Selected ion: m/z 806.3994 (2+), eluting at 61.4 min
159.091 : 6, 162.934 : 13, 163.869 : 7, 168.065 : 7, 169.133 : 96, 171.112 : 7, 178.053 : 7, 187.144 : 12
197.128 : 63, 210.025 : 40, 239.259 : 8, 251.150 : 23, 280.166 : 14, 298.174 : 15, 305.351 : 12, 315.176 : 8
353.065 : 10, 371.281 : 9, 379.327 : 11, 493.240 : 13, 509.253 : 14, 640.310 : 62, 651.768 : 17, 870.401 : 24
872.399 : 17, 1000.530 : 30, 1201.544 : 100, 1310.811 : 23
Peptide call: ITPVTTETEFNTMK
Confidence: 0.90
Monoisotopic mass: 1610.7862 Da
Precursor error: -1.2 ppm
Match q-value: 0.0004
Observed mass: 1610.784 Da
Identified fragments: 187.14 -> a2; 197.13 -> b2-H2O; 280.17 -> internal-TPV-H2O; 298.17 -> internal-TPV; 493.24 -> y4; 640.31 -> y5; 870.40 -> y7; 1201.54 -> y10

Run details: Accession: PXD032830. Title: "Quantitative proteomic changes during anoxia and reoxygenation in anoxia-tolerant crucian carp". Sample conditions: organism: Carassius carassius. Proteolysis was carried out with trypsin. Spectra were acquired on Q Exactive.